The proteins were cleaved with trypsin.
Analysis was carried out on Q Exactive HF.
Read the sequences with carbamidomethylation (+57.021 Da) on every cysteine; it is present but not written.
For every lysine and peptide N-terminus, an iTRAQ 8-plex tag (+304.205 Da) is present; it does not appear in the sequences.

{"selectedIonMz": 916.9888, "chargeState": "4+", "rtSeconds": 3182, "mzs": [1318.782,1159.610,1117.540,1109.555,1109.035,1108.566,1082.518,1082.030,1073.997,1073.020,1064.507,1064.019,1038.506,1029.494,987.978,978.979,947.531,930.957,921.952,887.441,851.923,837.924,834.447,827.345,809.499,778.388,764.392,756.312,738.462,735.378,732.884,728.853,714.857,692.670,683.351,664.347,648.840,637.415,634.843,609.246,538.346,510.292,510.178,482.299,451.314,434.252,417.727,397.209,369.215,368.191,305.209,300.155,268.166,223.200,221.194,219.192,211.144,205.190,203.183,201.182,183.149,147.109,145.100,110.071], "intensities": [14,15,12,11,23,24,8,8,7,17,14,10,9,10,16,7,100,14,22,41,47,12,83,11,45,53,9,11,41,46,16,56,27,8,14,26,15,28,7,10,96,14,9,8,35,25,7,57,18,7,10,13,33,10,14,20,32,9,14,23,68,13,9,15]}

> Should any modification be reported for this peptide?
Negative.

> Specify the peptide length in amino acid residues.
Length: 29 residues.

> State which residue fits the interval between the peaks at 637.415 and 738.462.
Measured gap 101.047 versus residue mass 101.048: a match to threonine (T).

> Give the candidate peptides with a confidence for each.
ETEAVIPDHCVFASNTSALPIGEIATVSK
Assignment confidence: almost certain, 99%
Other candidates: none close

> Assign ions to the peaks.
{"immonium H": 110.071, "internal IP-CO": 183.149, "internal IP": 211.144, "internal PIG": 268.166, "internal EAV": 300.155, "cleaved tag": 305.209, "internal SALP": 369.215, "internal PIGE": 397.209, "b(1)": 434.252, "y(1)": 451.314, "internal PDHC": 510.178, "internal PIGEI": 510.292, "y(2)": 538.346, "internal PDHCV": 609.246, "y(3)": 637.415, "b(9)(2+)": 648.840, "b(3)": 664.347, "b(10)(2+)": 728.853, "b(4)": 735.378, "y(4)": 738.462, "internal PDHCVF": 756.312, "b(11)(2+)": 778.388, "y(5)": 809.499, "b(5)": 834.447, "b(12)(2+)": 851.923, "b(13)(2+)": 887.441, "b(14)-H2O(2+)": 921.952, "b(14)(2+)": 930.957, "b(6)": 947.531, "b(15)-H2O(2+)": 978.979, "b(15)(2+)": 987.978, "b(16)-H2O(2+)": 1029.494, "b(16)(2+)": 1038.506, "b(17)-H2O(2+)": 1073.020, "b(17)(2+)": 1082.030, "b(18)-NH3(2+)": 1109.035, "b(18)(2+)": 1117.540, "b(8)": 1159.610, "y(10)": 1318.782}

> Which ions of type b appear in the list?
b1, b3, b4, b5, b6, b8, b9, b10, b11, b12, b13, b14, b15, b16, b17 and b18.

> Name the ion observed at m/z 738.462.
The signal at m/z 738.462 corresponds to y(4), namely the last 4 residues (TVSK), charge 1+.

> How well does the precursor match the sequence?
Theory gives m/z 916.9893; the error is then -0.5 ppm.

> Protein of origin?
Trifunctional enzyme subunit alpha, mitochondrial (A0A8C2S4R9), residues 464 to 492 (shared; other genes: 3).